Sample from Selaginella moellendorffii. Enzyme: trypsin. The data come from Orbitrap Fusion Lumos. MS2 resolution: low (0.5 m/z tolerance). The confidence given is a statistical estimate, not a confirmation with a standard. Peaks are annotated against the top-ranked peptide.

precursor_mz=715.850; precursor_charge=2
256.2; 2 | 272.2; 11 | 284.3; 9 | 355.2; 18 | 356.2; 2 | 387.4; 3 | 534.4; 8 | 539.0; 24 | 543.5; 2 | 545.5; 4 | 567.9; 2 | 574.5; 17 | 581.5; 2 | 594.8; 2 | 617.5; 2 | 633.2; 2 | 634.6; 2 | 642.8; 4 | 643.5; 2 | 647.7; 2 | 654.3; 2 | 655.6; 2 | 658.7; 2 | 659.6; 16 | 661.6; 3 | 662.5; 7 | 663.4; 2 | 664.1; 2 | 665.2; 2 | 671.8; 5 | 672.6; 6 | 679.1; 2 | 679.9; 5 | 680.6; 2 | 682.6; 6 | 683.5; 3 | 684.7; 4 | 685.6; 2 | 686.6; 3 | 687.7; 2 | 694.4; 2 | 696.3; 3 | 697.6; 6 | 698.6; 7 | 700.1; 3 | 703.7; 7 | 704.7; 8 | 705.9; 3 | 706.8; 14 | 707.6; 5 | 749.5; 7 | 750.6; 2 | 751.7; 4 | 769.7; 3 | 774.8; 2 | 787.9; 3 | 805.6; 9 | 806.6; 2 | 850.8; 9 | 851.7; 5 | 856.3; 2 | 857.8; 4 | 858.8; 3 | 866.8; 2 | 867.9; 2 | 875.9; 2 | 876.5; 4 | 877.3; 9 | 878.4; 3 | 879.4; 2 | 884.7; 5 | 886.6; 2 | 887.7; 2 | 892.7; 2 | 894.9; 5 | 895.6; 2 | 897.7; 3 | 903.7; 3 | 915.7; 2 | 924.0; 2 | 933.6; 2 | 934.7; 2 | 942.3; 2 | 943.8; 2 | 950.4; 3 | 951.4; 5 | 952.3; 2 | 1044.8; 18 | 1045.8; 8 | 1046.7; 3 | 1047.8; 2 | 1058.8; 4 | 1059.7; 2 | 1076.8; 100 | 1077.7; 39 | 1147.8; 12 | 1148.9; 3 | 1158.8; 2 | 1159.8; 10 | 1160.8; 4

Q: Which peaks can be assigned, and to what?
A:
m/z 272.2: y_2
m/z 387.4: y_3
m/z 534.4: y_4
m/z 662.5: y_5
m/z 749.5: y_6
m/z 850.8: y_7
m/z 1076.8: y_9
m/z 539.0: y_9^2+
m/z 1147.8: y_10
m/z 574.5: y_10^2+
m/z 659.6: y_12^2+
m/z 284.3: b_3
m/z 355.2: b_4
m/z 682.6: b_7
m/z 897.7: b_9
m/z 1044.8: b_10
m/z 1159.8: b_11
m/z 706.8: precursor-H2O^2+
m/z 356.2: b_4 isotope
m/z 663.4: y_5 isotope
m/z 683.5: b_7 isotope
m/z 750.6: y_6 isotope
m/z 851.7: y_7 isotope
m/z 1045.8: b_10 isotope
m/z 1077.7: y_9 isotope
m/z 1148.9: y_10 isotope
m/z 1160.8: b_11 isotope

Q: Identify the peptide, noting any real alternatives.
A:
  (ac)-AGLAPETSQFDPR (almost certain, 99%)

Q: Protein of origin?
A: RNA helicase (SELMODRAFT_116103, D8R691), residues 2 to 14.

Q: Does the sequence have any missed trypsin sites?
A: Zero missed sites.